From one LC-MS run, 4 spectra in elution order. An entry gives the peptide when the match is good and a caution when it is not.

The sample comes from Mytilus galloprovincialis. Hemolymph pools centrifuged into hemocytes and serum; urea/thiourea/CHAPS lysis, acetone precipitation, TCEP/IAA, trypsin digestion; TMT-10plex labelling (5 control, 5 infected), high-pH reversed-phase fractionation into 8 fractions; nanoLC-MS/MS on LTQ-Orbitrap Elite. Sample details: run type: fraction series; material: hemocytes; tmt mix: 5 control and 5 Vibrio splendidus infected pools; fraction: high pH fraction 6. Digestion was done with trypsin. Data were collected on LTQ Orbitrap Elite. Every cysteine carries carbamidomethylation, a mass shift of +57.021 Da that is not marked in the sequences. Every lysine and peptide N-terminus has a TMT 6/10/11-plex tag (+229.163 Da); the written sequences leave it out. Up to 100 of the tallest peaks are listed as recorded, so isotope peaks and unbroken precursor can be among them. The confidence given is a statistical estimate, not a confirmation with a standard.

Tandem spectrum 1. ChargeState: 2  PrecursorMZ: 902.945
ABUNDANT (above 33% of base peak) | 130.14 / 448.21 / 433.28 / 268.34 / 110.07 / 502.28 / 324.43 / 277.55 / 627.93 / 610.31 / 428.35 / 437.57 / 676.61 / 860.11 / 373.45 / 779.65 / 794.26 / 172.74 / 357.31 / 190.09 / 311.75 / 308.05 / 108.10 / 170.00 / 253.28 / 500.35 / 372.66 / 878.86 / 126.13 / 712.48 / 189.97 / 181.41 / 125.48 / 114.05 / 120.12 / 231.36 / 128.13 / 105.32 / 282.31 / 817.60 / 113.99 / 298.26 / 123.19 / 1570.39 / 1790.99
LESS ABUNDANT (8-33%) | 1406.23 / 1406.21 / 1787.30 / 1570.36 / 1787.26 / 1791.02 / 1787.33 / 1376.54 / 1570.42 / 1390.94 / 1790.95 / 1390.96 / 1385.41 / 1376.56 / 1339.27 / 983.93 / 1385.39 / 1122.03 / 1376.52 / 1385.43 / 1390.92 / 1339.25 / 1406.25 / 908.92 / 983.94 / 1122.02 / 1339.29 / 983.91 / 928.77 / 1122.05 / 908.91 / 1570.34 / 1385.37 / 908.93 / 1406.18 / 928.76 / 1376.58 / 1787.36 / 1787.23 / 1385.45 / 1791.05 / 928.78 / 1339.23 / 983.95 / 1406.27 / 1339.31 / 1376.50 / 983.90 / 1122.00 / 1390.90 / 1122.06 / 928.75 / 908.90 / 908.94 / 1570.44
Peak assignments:
- 448.21: y(4)
- 502.28: b(3) +SGQ
- 110.07: H immonium
- 126.13: reporter ion
- 128.13: reporter ion
- 130.14: reporter ion
Suggested sequence: SGQHSGLAFQDSEGR, low

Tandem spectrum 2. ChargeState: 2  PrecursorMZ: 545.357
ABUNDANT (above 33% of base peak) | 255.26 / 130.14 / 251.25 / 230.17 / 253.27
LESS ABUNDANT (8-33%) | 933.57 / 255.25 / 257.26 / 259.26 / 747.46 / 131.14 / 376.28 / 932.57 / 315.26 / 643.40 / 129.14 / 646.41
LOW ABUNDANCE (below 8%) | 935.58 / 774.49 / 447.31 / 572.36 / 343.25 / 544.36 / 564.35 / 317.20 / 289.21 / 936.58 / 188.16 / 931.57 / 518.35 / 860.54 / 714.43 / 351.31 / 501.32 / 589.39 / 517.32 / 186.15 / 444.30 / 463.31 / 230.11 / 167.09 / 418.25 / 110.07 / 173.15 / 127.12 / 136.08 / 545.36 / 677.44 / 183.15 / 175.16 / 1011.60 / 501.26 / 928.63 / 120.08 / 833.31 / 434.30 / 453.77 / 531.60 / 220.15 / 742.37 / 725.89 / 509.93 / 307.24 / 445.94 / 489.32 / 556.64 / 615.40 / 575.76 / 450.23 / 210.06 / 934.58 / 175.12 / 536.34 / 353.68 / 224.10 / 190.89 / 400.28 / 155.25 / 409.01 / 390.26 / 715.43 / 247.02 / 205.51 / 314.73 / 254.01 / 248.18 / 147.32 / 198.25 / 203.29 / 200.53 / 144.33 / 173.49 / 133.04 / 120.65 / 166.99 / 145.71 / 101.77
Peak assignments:
- 376.28: y(1) +K
- 447.31: y(2) +A
- 518.35: y(3) +A
- 589.39: y(4) +A
- 646.41: y(5) +G
- 747.46: y(6) +T
- 343.25: b(1) +I
- 444.30: b(2) +T
- 501.32: b(3) +G
- 572.36: b(4) +A
- 643.40: b(5) +A
- 714.43: b(6) +A
- 315.26: a(1)
- 544.36: a(4)
- 615.40: a(5)
- 545.36: precursor²⁺
- 230.17: whole tag
- 127.12: reporter ion
- 129.14: reporter ion
- 130.14: reporter ion
- 131.14: reporter ion
- 715.43: b(6)+i
Suggested sequence: ITGAAAK, very high
Calculated monoisotopic mass: 1088.6959 Da
Cleavages seen: 6 of 6
From protein: EH domain-containing protein 1 (MGAL_10B084534, A0A8B6D865)
Species: Mytilus galloprovincialis

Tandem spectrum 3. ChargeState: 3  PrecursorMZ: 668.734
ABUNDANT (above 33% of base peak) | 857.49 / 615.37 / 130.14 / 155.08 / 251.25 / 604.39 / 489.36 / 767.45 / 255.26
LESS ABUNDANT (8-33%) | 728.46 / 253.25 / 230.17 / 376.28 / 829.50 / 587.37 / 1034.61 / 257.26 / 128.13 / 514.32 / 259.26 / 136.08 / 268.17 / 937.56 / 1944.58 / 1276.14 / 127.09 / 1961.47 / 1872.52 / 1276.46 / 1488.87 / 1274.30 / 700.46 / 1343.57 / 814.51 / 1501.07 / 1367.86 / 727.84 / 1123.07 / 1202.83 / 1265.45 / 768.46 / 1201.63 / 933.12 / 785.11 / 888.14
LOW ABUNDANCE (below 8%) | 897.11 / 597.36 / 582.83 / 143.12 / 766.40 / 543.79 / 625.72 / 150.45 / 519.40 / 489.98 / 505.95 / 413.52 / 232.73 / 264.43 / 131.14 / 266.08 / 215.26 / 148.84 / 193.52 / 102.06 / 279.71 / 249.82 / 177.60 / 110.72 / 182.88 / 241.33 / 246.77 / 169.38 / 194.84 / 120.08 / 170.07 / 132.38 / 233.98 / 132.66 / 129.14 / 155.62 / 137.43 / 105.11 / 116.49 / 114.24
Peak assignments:
- 376.28: y(1) +K
- 489.36: y(2) +L
- 604.39: y(3) +D
- 767.45: y(4) +Y
- 937.56: y(6) +GL
- 1034.61: y(7) +P
- 514.32: b(3) +GIN
- 615.37: b(4) +T
- 728.46: b(5) +L
- 857.49: b(6) +E
- 597.36: b(4)-H2O
- 587.37: a(4)
- 700.46: a(5)
- 829.50: a(6)
- 268.17: int. IPG
- 102.06: E immonium
- 136.08: Y immonium
- 230.17: whole tag
- 128.13: reporter ion
- 129.14: reporter ion
- 130.14: reporter ion
- 131.14: reporter ion
- 768.46: y(4)+i
Suggested sequence: GINTLEIPGLYDLK, very high
Calculated monoisotopic mass: 2003.1709 Da
Cleavages seen: 10 of 13
From protein: Disease resistance R13L4/SHOC-2-like LRR domain-containing protein (MGAL_10B073319, A0A8B6FMJ2)
Species: Mytilus galloprovincialis

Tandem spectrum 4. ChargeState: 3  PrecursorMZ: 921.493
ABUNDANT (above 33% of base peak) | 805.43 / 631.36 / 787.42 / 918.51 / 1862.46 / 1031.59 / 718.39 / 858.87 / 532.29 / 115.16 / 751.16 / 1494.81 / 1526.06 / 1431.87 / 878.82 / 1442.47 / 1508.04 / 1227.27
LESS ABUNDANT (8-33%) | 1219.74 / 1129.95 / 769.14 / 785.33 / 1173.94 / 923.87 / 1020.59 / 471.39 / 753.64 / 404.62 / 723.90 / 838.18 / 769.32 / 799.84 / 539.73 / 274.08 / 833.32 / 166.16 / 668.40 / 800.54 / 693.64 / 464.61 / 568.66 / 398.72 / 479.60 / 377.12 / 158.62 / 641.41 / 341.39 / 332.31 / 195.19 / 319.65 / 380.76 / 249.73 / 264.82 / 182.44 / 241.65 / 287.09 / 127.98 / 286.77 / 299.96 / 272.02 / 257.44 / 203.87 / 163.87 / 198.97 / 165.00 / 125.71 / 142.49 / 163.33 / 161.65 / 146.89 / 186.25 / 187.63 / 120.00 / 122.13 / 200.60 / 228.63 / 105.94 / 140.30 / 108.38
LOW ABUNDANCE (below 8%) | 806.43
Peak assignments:
- 532.29: b(3) +STN
- 631.36: b(4) +V
- 718.39: b(5) +S
- 805.43: b(6) +S
- 918.51: b(7) +I
- 1031.59: b(8) +L
- 787.42: b(6)-H2O
- 806.43: b(6)+i
Suggested sequence: STNVSSILLNDNENEALFNILGR, high
Calculated monoisotopic mass: 2761.4449 Da
Cleavages seen: 6 of 22
From protein: Wiskott-Aldrich syndrome protein (MGAL_10B032976, A0A8B6BI43)
Species: Mytilus galloprovincialis